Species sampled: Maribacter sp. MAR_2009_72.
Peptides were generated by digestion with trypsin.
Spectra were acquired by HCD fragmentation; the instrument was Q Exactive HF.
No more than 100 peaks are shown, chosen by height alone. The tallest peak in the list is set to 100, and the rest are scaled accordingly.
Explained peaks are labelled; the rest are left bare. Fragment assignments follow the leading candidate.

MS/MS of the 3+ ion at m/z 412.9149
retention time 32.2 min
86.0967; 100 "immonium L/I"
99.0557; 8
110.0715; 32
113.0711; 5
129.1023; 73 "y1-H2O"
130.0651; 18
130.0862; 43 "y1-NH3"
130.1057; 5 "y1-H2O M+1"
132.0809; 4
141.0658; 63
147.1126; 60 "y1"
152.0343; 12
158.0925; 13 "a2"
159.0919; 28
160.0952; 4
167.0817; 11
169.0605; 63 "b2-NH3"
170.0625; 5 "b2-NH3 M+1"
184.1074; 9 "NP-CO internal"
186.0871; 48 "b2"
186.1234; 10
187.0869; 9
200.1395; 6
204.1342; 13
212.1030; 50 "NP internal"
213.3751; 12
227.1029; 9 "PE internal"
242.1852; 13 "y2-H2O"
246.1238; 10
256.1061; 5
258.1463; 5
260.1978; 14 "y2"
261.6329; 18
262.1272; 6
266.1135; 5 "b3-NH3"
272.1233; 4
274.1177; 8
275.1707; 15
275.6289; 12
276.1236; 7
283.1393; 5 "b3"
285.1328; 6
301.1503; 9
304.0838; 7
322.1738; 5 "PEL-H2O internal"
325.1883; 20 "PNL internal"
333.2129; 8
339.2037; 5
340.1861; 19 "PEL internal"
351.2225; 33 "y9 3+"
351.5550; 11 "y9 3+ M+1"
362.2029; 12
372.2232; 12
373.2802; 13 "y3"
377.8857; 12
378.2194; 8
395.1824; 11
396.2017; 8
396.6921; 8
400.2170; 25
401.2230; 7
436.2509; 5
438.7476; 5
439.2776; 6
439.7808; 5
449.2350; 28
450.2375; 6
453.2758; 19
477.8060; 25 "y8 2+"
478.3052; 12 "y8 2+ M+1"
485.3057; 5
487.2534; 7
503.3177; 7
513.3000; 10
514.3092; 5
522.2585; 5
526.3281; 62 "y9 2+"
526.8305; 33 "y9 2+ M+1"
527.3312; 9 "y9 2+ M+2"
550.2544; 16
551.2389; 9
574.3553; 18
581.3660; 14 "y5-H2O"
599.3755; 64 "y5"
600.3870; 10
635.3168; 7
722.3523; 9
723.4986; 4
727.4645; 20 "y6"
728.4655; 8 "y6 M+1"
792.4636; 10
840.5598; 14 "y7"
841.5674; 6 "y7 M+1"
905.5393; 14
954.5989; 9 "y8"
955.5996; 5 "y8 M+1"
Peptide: ANPNLKPELLK 99%
PTMs: none
Formula: C56H97N15O16
Mass error: -0.7 ppm
Observed mass: 1235.723 Da
Residues whose order the peaks leave open: A1-N2, P7-E8
Likely also present: KGDVISWSSAGK (3+), giving b2 186.1234, y2 204.1342, y3 275.1707, b3 301.1503, y4 362.2029, b4 400.2170, y5 449.2350, b5 513.3000, y6 635.3168